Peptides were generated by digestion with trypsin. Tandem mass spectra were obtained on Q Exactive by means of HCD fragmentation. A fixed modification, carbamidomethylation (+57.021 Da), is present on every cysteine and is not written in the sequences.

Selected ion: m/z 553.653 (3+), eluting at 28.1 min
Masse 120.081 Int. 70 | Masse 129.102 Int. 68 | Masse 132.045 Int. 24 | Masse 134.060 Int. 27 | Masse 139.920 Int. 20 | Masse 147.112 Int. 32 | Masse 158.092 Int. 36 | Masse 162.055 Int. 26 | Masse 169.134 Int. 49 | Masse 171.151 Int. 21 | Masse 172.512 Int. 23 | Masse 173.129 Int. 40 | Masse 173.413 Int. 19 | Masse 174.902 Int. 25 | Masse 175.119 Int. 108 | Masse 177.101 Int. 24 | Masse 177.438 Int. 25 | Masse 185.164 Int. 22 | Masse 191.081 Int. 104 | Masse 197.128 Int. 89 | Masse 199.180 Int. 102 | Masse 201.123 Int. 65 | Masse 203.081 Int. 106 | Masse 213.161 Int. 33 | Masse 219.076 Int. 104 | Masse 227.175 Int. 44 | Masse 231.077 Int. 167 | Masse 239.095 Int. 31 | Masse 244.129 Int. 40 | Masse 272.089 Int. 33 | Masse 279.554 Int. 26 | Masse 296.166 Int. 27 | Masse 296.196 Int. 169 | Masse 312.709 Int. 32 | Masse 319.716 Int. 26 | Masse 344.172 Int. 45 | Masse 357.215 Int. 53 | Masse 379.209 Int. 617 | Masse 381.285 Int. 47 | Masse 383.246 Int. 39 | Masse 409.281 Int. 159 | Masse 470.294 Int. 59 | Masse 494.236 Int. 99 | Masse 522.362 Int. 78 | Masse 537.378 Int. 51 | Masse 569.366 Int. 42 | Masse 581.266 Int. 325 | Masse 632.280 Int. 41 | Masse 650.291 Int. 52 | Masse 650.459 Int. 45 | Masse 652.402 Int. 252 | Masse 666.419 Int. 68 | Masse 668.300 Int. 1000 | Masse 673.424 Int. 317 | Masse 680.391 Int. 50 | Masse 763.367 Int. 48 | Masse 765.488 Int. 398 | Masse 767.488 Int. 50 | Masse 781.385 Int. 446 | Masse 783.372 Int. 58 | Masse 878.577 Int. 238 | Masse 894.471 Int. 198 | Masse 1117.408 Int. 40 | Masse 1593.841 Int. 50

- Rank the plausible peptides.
  - LDKPVVLLISSDGFR, probability 0.99

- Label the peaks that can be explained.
  y1 at 175.119; y3 at 379.209; y4 at 494.236; y5 at 581.266; y6 at 668.300; y7 at 781.385; y8 at 894.471; b3 at 357.215; b6 at 652.402; b7 at 765.488; b7 2+ at 383.246; b8 at 878.577; y1-NH3 at 158.092; y6-H2O at 650.291; y7-H2O at 763.367; a2 at 201.123; internal PV-CO at 169.134; internal VL-CO at 185.164; internal PV at 197.128; internal LL-CO at 199.180; internal VL at 213.161; internal LL at 227.175; internal DK at 244.129; internal PVV at 296.196; internal PVVL at 409.281; internal PVVLL at 522.362; immonium F at 120.081

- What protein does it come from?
  Alkaline-phosphatase-like family protein (At4g29680, Q9SU83, Arabidopsis thaliana), residues 104 to 118 (not unique: other genes encoding it, 1).